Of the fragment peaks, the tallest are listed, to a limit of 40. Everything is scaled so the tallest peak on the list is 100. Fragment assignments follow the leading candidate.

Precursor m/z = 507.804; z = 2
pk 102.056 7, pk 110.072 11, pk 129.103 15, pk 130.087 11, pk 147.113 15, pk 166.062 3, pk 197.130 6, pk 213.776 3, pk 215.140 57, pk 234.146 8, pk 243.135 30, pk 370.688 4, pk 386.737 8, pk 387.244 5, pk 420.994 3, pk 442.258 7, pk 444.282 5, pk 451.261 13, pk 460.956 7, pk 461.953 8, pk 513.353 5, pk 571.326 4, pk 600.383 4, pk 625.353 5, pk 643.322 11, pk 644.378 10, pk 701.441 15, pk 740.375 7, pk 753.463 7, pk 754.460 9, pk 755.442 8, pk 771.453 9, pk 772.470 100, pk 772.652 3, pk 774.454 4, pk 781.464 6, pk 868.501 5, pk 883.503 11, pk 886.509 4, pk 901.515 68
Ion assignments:
mz,ion
147.113,y1 +K
234.146,y2 +S
444.282,y4 +PL
600.383,y5 +R
701.441,y6 +T
772.470,y7 +A
386.737,y7^2
901.515,y8 +E
451.261,y8^2
243.135,b2 +IE
571.326,b5 +ATR
781.464,b7 +PL
868.501,b8 +S
129.103,y1-18
130.087,y1-17
754.460,y7-18
755.442,y7-17
883.503,y8-18
442.258,y8-18^2
215.140,a2
753.463,a7
102.056,imm(E)
Top candidate: IEATRPLSK
Assignment confidence: 99%
Modified residues: none
Formula: C44H79N13O14
Monoisotopic mass: 1013.5869 Da
Matched intensity: 79%
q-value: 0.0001
Organism: Saccharomyces cerevisiae

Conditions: The specimen is from Saccharomyces cerevisiae. The sample: material: mitochondria; genotype: fmp40 deletion; method: Orbitrap Exploris 480, DDA positive mode. Digest: trypsin. Method used for fragmentation: HCD.